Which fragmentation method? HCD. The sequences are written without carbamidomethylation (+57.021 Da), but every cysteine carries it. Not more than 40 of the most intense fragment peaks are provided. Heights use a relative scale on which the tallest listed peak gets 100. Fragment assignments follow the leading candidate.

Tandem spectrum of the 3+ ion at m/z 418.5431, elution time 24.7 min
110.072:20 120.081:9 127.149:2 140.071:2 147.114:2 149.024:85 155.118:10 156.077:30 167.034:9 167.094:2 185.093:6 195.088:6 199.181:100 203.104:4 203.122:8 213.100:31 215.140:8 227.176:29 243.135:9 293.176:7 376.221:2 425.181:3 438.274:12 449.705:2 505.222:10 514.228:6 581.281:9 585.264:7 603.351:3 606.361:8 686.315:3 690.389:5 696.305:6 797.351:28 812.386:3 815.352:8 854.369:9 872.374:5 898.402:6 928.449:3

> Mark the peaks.
- imm. H, 110.072
- y_1, 156.077
- int TT-H2O, 185.093
- y_2-H2O, 195.088
- a_2, 199.181
- int TT, 203.104
- y_2, 213.100
- int LE-CO, 215.140
- b_2, 227.176
- int LE, 243.135
- y_4, 425.181
- y_8^2, 449.705
- y_9-H2O^2, 505.222
- y_9^2, 514.228
- y_5, 581.281
- y_6, 696.305
- y_7, 797.351
- y_8, 898.402

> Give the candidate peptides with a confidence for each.
LLETTDRPDGH, 99%

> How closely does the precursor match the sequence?
theoretical_mz=418.5422; error=+2.1 ppm.

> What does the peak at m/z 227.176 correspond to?
The ion b_2 gives the peak at m/z 227.176; it corresponds to the first 2 residues (LL), charge 1+.